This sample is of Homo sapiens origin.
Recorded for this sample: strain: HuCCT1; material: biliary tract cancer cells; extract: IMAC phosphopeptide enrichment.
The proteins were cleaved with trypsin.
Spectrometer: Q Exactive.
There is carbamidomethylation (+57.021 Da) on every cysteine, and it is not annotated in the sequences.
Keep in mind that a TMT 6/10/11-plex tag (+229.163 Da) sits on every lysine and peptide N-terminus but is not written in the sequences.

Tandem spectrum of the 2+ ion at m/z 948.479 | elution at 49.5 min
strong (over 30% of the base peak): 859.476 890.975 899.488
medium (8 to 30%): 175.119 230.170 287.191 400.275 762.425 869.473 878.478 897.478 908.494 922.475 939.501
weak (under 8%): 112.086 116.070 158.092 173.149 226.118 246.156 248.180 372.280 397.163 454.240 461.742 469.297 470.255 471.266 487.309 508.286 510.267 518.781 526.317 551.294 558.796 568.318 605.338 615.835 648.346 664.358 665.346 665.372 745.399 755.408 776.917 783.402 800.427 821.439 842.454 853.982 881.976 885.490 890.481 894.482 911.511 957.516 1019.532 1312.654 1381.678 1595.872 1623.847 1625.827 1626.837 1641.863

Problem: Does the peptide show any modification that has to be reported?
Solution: Yes (phosphorylation on S3).

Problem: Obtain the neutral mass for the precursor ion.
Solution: Result 1894.943 Da; calc: (m/z − 1.00728) × 2.

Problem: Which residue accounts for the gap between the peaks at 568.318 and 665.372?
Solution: Observed difference: 97.054. Matching residue: proline (P). Residue mass: 97.053.

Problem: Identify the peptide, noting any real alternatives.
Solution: GLS(ph)GPCRPPPPPQAR, 99%

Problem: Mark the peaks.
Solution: precursor-H3PO4++ (899.488), y8+ (859.476), y1+ (175.119), cleaved tag (230.170), b1+ (287.191), y7+ (762.425), b7-H3PO4+ (939.501), b2+ (400.275), a2+ (372.280), b10-H3PO4++ (615.835), y6-NH3+ (648.346), y5-NH3+ (551.294), b4-H3PO4+ (526.317), b11-H3PO4++ (664.358), b3-H3PO4+ (469.297), y5+ (568.318), y12++ (665.346), y6+ (665.372), b13-H3PO4++ (776.917), y1-NH3+ (158.092), y7-NH3+ (745.399), y2+ (246.156), y8-NH3+ (842.454), immonium R-NH3 (112.086), y4+ (471.266), internal PQ (226.118), b7-H3PO4++ (470.255), y12-NH3+ (1312.654), y4-NH3+ (454.240), b14-H3PO4+ (1623.847), b6-H3PO4+ (783.402), b8-H3PO4++ (518.781)